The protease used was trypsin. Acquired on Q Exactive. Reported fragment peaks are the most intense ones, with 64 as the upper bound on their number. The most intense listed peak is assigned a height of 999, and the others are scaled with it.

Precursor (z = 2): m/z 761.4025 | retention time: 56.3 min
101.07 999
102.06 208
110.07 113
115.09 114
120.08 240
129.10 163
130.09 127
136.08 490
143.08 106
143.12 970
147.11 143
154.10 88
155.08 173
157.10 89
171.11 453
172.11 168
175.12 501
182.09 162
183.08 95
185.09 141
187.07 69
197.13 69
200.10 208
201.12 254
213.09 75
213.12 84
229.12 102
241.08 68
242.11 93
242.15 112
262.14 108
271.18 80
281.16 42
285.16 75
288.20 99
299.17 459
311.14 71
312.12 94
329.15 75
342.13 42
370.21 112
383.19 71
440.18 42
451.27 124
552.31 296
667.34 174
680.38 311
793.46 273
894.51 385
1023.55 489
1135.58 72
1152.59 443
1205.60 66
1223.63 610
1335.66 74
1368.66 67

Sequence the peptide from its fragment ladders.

Given a precursor m/z of 761.4025 and a charge of 2+, the neutral mass equals 1520.790 Da.

For the y series, read from the C-terminus and start from water plus a proton (19.018):
y1 175.12: +156.10 = R
y2 288.20: +113.08 = L/I
y3 451.27: +163.07 = Y
y4 552.31: +101.04 = T
y5 680.38: +128.07 = Q
y6 793.46: +113.08 = L/I
y7 894.51: +101.05 = T
y8 1023.55: +129.04 = E
y9 1152.59: +129.04 = E
y10 1223.63: +71.04 = A
Gap between the last y ion and the whole peptide (MH+): 298.17 = unidentified residues

b series (read from the N-terminus; start 1.007, a proton):
b2 171.11: +170.10 = a gap, perhaps A + V, or G + L/I
b3 299.17: +128.06 = Q
b4 370.21: +71.04 = A

Putting the steps together: [gap 170.10]QAEETLQTYLR. This is not a full sequence. L stands for leucine or isoleucine, which have the same mass.

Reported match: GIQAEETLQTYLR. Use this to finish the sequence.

GI weighs 170.106, for the gap of 170.10.
The peptide's calculated mass is 1520.783 Da.

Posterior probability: 0.99
Matched peaks: {"101.07": "imm(Q)", "143.12": "a(2)", "1223.63": "y(10)", "175.12": "y(1)", "136.08": "imm(Y)", "1023.55": "y(8)", "299.17": "b(3)", "171.11": "b(2)", "1152.59": "y(9)", "894.51": "y(7)", "680.38": "y(5)", "552.31": "y(4)", "793.46": "y(6)", "200.10": "int. QA", "102.06": "imm(E)", "667.34": "y(11)-H2O(2+)", "172.11": "int. QA-CO", "451.27": "y(3)", "242.15": "int. IQ", "370.21": "b(4)", "288.20": "y(2)", "271.18": "a(3)", "329.15": "int. QAE", "311.14": "int. QAE-H2O", "281.16": "b(3)-H2O"}